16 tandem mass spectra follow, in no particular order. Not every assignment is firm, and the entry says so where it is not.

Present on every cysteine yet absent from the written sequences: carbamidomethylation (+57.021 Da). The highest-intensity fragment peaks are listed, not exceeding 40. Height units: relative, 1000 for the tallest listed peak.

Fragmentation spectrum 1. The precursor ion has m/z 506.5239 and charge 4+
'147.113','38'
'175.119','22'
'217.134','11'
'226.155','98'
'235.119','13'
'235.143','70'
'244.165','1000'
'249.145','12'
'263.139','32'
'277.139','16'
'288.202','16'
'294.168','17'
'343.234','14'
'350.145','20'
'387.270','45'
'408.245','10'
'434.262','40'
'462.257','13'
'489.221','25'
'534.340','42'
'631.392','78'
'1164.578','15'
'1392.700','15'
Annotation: 175.119 (y1 +R) | 288.202 (y2 +L) | 387.270 (y3 +V) | 534.340 (y4 +F) | 631.392 (y5 +P) | 1164.578 (b10) | 1392.700 (b12 +LD)
Top candidate: GVVHHEKETFLDPFVLR (90%)
Elemental formula: C94H143N25O25
Mass error: -1.1 ppm
Matched intensity: 14%

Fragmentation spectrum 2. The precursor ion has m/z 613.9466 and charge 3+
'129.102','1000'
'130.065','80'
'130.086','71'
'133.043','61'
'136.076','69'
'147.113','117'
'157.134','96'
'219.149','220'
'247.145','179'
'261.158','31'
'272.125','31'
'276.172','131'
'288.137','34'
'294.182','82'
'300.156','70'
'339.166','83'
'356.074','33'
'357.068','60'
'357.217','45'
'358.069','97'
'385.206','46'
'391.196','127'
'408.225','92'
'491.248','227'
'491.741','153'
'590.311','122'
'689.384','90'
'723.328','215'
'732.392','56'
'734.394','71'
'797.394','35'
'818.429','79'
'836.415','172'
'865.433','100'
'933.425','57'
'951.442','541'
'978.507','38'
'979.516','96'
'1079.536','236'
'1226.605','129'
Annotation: 147.113 (y1 +K) | 491.248 (y4 +SQE) | 590.311 (y5 +V) | 689.384 (y6 +V) | 818.429 (y7 +E) | 288.137 (b3 +MGV) | 129.102 (y1-H2O) | 130.086 (y1-NH3) | 133.043 (immonium C(cam))
Top candidate: MGVEWTSCAEVVSQEK (90%)
Elemental formula: C77H122N20O28S2
Mass error: +0.0 ppm
Matched intensity: 34%

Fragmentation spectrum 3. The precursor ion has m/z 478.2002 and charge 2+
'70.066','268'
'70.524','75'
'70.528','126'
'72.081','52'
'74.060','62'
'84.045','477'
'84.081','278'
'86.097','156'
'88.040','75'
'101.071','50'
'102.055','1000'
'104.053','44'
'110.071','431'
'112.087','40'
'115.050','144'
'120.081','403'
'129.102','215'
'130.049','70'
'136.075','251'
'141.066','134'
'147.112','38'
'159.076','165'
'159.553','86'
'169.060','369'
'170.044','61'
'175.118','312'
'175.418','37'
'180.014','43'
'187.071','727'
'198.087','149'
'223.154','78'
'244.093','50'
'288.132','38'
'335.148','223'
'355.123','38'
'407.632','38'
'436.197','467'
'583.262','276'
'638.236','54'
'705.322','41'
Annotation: 175.118 (y1 +R) | 335.148 (y2 +C) | 436.197 (y3 +T) | 583.262 (y4 +F) | 187.071 (b2 +EG) | 244.093 (b3 +G) | 169.060 (b2-H2O) | 355.123 (b4-H2O) | 102.055 (a1) | 159.076 (a2) | 115.050 (GG internal) | 74.060 (immonium T) | 84.045 (immonium E-H2O) | 112.087 (immonium R-NH3) | 120.081 (immonium F)
Top candidate: EGGEFTCR (99%)
Elemental formula: C38H58N12O15S
Mass error: -0.7 ppm
Matched intensity: 62%

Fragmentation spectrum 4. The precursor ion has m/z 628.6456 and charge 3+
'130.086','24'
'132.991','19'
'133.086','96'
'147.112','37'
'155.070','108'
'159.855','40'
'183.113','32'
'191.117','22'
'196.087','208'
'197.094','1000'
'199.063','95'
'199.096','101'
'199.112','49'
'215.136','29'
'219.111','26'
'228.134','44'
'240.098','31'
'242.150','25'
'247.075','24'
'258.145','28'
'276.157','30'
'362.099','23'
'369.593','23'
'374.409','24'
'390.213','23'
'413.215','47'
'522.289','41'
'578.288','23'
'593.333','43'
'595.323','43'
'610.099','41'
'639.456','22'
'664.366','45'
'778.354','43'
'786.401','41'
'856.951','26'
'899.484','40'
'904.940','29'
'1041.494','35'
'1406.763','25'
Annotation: nothing assigned
Top candidate: no confident match

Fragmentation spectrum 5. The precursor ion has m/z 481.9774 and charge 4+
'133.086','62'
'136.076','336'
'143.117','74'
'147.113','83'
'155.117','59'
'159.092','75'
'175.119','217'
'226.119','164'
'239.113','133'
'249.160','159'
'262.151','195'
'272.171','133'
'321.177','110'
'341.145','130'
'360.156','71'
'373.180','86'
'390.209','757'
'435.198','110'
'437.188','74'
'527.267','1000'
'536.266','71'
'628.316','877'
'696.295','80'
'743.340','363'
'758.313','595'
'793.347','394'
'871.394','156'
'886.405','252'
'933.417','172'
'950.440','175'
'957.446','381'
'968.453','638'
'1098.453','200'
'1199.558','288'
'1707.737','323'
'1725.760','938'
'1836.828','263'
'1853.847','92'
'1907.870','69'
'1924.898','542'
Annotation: nothing assigned
Top candidate: unidentified

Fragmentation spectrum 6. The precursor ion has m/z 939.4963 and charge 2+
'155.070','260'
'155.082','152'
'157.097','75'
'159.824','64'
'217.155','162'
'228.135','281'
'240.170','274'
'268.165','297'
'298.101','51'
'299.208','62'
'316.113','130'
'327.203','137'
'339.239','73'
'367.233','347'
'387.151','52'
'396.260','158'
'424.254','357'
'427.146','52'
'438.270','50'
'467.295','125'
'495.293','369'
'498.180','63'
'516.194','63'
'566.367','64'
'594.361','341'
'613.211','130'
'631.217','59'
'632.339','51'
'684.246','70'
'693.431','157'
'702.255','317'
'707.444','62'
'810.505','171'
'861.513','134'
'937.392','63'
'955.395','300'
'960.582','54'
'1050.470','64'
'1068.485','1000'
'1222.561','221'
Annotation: nothing assigned
Top candidate: no reliable match

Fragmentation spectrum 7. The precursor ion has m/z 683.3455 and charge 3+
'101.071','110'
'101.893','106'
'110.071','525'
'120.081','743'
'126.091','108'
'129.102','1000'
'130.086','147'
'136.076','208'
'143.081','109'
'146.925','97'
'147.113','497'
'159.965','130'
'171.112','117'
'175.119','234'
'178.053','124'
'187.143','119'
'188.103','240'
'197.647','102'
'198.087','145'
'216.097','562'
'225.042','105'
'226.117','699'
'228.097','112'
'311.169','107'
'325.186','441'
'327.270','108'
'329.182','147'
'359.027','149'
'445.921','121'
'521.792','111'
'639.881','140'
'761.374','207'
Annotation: nothing assigned
Top candidate: no confident match

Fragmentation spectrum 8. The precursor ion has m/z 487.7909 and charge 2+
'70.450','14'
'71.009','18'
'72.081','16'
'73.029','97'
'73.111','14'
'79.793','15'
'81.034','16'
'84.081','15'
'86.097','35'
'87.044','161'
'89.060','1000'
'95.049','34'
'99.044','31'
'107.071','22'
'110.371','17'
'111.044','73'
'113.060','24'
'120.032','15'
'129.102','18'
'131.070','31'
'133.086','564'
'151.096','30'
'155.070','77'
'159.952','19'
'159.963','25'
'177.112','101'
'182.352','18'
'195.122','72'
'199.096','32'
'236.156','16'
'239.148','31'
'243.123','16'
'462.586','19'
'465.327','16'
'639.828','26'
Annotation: nothing assigned
Top candidate: unknown

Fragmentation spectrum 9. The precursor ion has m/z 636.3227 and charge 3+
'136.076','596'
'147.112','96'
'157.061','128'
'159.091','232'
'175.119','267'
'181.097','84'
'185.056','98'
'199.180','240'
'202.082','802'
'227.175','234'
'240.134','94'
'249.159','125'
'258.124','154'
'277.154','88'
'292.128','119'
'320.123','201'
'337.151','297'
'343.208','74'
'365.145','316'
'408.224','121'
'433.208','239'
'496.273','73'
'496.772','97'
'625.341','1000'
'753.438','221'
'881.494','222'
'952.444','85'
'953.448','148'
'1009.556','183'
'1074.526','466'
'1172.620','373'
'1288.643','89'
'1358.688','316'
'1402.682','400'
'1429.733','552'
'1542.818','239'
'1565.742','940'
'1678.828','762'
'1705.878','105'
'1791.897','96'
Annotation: nothing assigned
Top candidate: unassigned

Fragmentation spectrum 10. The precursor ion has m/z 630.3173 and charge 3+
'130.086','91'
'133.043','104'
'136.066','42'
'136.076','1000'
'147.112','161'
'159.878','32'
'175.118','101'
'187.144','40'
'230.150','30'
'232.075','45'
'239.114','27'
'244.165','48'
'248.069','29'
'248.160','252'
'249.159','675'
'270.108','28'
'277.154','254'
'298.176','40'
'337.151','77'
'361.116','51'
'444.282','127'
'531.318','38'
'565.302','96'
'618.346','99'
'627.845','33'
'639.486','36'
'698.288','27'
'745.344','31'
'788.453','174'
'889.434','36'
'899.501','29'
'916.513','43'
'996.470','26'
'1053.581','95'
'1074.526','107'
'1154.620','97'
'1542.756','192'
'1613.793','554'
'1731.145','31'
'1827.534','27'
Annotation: nothing assigned
Top candidate: no peptide assigned

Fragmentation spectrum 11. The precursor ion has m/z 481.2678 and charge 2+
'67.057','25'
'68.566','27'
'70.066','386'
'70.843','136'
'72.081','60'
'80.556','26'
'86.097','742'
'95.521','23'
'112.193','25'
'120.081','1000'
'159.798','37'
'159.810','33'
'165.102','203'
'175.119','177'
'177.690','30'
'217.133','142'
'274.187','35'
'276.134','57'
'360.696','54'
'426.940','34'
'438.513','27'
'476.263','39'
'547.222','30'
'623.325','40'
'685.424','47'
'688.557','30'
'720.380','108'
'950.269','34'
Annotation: 175.119 (y1 +R) | 476.263 (y4 +GLM) | 623.325 (y5 +F) | 720.380 (y6 +P) | 360.696 (y6++) | 70.066 (immonium P) | 86.097 (immonium L/I) | 120.081 (immonium F)
Top candidate: AGLPFGLMR (65%)

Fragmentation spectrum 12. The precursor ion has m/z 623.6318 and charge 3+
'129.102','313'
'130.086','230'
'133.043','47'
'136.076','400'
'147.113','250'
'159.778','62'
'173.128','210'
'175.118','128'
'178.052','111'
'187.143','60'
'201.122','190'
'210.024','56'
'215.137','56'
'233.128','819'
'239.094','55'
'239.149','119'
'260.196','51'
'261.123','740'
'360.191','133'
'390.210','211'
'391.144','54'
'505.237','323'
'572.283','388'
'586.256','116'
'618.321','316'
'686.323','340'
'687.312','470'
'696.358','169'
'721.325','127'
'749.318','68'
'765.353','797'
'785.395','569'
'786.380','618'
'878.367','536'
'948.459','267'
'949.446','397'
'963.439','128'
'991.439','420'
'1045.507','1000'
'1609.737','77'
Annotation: nothing assigned
Top candidate: unassigned

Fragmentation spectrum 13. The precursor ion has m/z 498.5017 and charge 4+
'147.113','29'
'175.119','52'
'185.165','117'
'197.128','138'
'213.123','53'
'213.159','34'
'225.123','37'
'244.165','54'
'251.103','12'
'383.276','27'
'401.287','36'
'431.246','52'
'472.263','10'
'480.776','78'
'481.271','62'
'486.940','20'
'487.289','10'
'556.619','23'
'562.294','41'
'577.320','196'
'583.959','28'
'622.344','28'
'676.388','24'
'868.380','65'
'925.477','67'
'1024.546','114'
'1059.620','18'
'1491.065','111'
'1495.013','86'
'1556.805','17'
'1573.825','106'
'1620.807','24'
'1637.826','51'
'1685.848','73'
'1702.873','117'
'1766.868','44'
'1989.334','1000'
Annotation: 175.119 (y1 +R) | 622.344 (y5) | 925.477 (y7 +M[+15.9949]R) | 1024.546 (y8 +V) | 1637.826 (y13) | 1766.868 (y14 +E) | 225.123 (b2 +[-17.0265]-QL) | 868.380 (b7) | 1059.620 (y9-CH4SO) | 1573.825 (y13-CH4SO) | 1620.807 (y13-NH3) | 1702.873 (y14-CH4SO) | 197.128 (a2)
Top candidate: [-17.0265]-QLEDRENVVM[+15.9949]RPNHVR (90%)
Elemental formula: C82H135N29O27S
Mass error: -1.3 ppm
Matched intensity: 28%

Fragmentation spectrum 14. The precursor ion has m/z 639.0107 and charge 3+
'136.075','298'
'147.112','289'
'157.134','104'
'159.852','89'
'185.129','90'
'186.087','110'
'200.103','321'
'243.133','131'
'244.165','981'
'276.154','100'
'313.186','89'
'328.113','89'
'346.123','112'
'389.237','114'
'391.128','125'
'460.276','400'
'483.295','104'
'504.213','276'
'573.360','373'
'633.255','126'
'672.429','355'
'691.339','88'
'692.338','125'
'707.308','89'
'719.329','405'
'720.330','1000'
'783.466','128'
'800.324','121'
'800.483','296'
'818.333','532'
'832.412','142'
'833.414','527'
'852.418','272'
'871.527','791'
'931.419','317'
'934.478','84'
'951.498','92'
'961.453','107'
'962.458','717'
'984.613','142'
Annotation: 147.112 (y1 +K) | 276.154 (y2 +E) | 389.237 (y3 +L) | 460.276 (y4 +A) | 573.360 (y5 +L) | 672.429 (y6 +V) | 800.483 (y7 +Q) | 871.527 (y8 +A) | 984.613 (y9 +L) | 391.128 (b3 +M[+15.9949]DQ) | 504.213 (b4 +L) | 633.255 (b5 +E) | 818.333 (b7 +GQ) | 931.419 (b8 +L) | 783.466 (y7-NH3) | 800.324 (b7-H2O) | 157.134 (LA-CO internal) | 185.129 (LA internal) | 186.087 (GQ internal) | 200.103 (AQ internal) | 243.133 (LE internal) | 313.186 (LAQ internal)
Top candidate: M[+15.9949]DQLEGQLLAQVLALEK (99%)
Elemental formula: C83H143N21O28S
Mass error: -1.5 ppm
Matched intensity: 50%

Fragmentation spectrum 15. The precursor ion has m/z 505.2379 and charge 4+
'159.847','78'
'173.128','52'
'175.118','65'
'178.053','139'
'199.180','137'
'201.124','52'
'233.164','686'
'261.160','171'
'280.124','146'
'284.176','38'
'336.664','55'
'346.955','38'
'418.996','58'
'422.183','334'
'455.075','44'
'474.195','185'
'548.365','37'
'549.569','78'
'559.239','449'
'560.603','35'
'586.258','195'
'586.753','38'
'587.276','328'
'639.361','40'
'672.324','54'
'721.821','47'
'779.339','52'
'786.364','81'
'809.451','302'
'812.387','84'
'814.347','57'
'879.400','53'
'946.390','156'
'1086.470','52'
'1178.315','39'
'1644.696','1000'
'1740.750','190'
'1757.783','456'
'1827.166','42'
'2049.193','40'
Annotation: 175.118 (y1 +R) | 422.183 (y3 +CS) | 559.239 (y4 +H) | 280.124 (y4++) | 672.324 (y5 +L) | 336.664 (y5++) | 786.364 (y6 +N) | 946.390 (y7 +C) | 586.258 (y9++ +PQ) | 721.821 (y11++ +RD) | 779.339 (y12++ +D) | 1644.696 (y13 +S) | 1757.783 (y14 +I) | 879.400 (y14++) | 261.160 (b2 +FL) | 814.347 (y13-NH3++) | 1740.750 (y14-NH3) | 233.164 (a2) | 173.128 (IS-CO internal) | 201.124 (IS internal) | 474.195 (SDRD internal)
Top candidate: FLISDRDPQCNLHCSR (99%)
Elemental formula: C83H132N28O27S2
Mass error: -1.6 ppm
Matched intensity: 73%

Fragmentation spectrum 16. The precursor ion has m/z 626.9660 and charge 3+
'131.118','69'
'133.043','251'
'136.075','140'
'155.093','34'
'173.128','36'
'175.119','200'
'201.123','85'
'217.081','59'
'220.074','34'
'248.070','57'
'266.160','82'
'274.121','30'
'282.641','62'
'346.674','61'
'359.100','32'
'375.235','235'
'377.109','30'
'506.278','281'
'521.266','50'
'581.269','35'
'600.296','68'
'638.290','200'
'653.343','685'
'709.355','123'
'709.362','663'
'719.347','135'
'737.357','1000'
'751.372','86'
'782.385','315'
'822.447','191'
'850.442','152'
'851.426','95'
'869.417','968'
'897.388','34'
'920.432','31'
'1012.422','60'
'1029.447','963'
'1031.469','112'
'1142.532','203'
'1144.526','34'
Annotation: 175.119 (y1 +R) | 375.235 (y3 +SL) | 506.278 (y4 +M) | 653.343 (y5 +F) | 782.385 (y6 +E) | 869.417 (y7 +S) | 1029.447 (y8 +C) | 1142.532 (y9 +I) | 266.160 (b2 +HK) | 581.269 (b5 +EDA) | 638.290 (b6 +G) | 737.357 (b7 +V) | 850.442 (b8 +I) | 1012.422 (y8-NH3) | 719.347 (b7-H2O) | 709.362 (a7) | 822.447 (a8) | 173.128 (SL-CO internal) | 201.123 (SL internal) | 217.081 (SE internal) | 220.074 (CS-CO internal) | 248.070 (CS internal) | 274.121 (IC internal) | 359.100 (CSE-H2O internal) | 377.109 (CSE internal) | 133.043 (immonium C(cam))
Top candidate: HKEDAGVICSEFMSLR (99%)
Elemental formula: C79H127N23O26S2
Mass error: -0.1 ppm
Matched intensity: 87%

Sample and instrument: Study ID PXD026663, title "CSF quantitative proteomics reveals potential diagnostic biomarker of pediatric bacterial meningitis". Material from Homo sapiens was analysed. Label-free proteomics of cerebrospinal fluid from children with bacterial meningitis, viral meningitis and non-infected hospital controls. The aim is to find proteins that distinguish bacterial meningitis from the other groups as diagnostic biomarkers. Digested with trypsin. These spectra were measured on Q Exactive. Note that fragments of known charge are reported as if singly charged.